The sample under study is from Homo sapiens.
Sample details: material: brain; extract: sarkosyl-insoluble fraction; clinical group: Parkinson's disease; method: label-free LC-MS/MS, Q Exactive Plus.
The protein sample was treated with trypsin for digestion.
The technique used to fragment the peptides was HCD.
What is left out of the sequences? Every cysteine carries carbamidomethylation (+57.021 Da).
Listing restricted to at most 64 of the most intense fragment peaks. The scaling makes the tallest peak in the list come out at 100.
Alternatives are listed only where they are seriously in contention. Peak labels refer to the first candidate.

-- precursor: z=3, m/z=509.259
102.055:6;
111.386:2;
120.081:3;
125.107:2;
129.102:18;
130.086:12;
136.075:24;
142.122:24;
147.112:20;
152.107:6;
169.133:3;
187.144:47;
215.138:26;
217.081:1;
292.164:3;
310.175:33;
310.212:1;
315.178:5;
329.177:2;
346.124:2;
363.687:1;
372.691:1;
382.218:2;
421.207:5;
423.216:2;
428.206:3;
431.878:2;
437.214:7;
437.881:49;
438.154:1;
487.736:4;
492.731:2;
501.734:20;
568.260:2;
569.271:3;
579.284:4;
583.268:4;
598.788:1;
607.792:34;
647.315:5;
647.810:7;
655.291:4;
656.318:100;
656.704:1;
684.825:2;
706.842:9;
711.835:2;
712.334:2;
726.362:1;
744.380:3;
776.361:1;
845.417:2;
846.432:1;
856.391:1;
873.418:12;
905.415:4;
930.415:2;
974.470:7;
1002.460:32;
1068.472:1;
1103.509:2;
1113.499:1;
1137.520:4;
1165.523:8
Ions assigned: [(102.055, "immonium E"), (120.081, "immonium F"), (129.102, "y(1)-H2O"), (130.086, "y(1)-NH3"), (136.075, "immonium Y"), (147.112, "y(1)"), (187.144, "a(2)"), (215.138, "b(2)"), (217.081, "internal SE"), (292.164, "y(2)-H2O"), (310.175, "y(2)"), (346.124, "internal SEE"), (382.218, "internal PGAR"), (421.207, "y(3)-H2O"), (437.881, "y(12)(3+)"), (568.260, "y(4)"), (579.284, "y(10)(2+)"), (598.788, "y(11)-H2O(2+)"), (607.792, "y(11)(2+)"), (647.315, "y(12)-H2O(2+)"), (647.810, "y(12)-NH3(2+)"), (655.291, "y(5)"), (656.318, "y(12)(2+)"), (706.842, "y(13)(2+)"), (930.415, "y(8)")]
Likeliest peptide: ITPGARGAFSEEYK
Estimated probability: 0.99
Other candidates: nothing close
Elemental formula: C68H104N18O22; Calculated mass: 1524.7573 Da; Share of listed intensity explained: 70%; Cleavages seen: 9 of 13; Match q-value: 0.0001; From protein: 2',3'-cyclic-nucleotide 3'-phosphodiesterase (CNP, P09543); Protein's organism: Homo sapiens; Order not shown by the fragments: A5-R6, G7-F9